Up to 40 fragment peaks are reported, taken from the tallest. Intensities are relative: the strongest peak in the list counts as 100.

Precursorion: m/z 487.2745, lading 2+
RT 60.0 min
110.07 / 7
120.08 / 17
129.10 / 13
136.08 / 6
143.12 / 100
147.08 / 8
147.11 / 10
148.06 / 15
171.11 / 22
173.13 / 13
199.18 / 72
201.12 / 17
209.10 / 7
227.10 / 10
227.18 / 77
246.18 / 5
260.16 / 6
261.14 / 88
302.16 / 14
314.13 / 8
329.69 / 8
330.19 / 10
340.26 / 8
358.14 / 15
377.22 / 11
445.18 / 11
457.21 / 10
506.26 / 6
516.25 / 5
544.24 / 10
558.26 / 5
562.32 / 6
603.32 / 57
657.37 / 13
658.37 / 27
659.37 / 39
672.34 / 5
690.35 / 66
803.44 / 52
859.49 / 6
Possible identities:
* GIISPEMVK, 99%
Chemical formula: C43H76N10O13S | Calculated monoisotopic mass: 972.5314 Da | Mass error: +3.1 ppm | Cleavages seen: 7 of 8 | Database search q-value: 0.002 | Source protein: Hydroxysteroid dehydrogenase-like protein 2 (hsdl2, Q6P5L8) | Residues: 316-324 | Stretches of unproven order: G1-I2
Annotated peaks:
110.07 / 7 <n/a>
120.08 / 17 <n/a>
129.10 / 13 <y1-H2O>
136.08 / 6 <n/a>
143.12 / 100 <a2>
147.08 / 8 <n/a>
147.11 / 10 <y1>
148.06 / 15 <n/a>
171.11 / 22 <b2>
173.13 / 13 <n/a>
199.18 / 72 <n/a>
201.12 / 17 <n/a>
209.10 / 7 <n/a>
227.10 / 10 <n/a>
227.18 / 77 <n/a>
246.18 / 5 <y2>
260.16 / 6 <n/a>
261.14 / 88 <n/a>
302.16 / 14 <y5(2+)>
314.13 / 8 <internal SPE>
329.69 / 8 <n/a>
330.19 / 10 <n/a>
340.26 / 8 <n/a>
358.14 / 15 <internal PEM>
377.22 / 11 <y3>
445.18 / 11 <internal SPEM>
457.21 / 10 <internal PEMV>
506.26 / 6 <y4>
516.25 / 5 <n/a>
544.24 / 10 <n/a>
558.26 / 5 <n/a>
562.32 / 6 <n/a>
603.32 / 57 <y5>
657.37 / 13 <n/a>
658.37 / 27 <n/a>
659.37 / 39 <n/a>
672.34 / 5 <y6-H2O>
690.35 / 66 <y6>
803.44 / 52 <y7>
859.49 / 6 <n/a>

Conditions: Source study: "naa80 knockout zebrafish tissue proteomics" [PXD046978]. Sample source (organism): Danio rerio. Sample details: material: gut; genotype: wild type. Enzyme used for proteolysis: trypsin. Run on Orbitrap Exploris 480, fragmented with HCD.